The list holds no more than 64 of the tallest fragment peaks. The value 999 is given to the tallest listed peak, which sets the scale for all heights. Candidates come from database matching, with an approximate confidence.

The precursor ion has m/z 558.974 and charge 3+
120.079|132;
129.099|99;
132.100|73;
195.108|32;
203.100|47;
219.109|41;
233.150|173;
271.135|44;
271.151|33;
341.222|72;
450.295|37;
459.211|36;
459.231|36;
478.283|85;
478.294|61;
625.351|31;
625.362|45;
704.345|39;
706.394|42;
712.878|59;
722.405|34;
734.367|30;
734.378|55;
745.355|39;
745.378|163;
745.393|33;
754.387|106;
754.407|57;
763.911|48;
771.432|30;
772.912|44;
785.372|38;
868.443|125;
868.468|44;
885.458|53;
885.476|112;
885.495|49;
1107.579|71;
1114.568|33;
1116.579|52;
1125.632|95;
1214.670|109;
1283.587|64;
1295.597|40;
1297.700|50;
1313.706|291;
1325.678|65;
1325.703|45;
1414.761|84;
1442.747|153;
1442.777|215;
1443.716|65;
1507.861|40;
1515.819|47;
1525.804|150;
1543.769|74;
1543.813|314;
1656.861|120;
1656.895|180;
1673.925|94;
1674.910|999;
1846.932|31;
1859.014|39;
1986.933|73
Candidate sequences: {"AIRHFENKFAVETL": "99%"}
Chemical formula: C77H119N21O21 | Explained intensity: 54% | Protein match: Integral membrane protein 2B (ITM2B, Q9Y287) | Organism: Homo sapiens | Neutral mass: 1673.900 Da | Residues the ladder does not order: A1-R3, K8-A10
Peak assignments: precursor 1674.910, b13 1543.813, b11 1313.706, y2 233.150, b12 1442.747, b13-H2O 1525.804, F immonium 120.079, b7 868.443, b10 1214.670, b9-H2O 1125.632, b4 478.283, a12 1414.761, y1 132.100, b3 341.222, b12-H2O++ 712.878, b6 754.407, b13-NH3++ 763.911, a13 1515.819, b5 625.362, a4 450.295

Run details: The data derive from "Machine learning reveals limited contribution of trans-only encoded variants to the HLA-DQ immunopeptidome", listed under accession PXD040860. Organism(s): Homo sapiens. Conditions of this sample: run type: fraction series; strain: IHW09061; material: HLA-homozygous B lymphoblastoid cells; medium: RPMI with 15% fetal bovine serum and sodium pyruvate; extract: HLA-DQ-bound peptides (SPVL3 antibody affinity eluate); fraction: RP-HPLC fraction 21. Which protease was used? None; the peptides were measured undigested. Tandem mass spectra were obtained on TripleTOF 5600.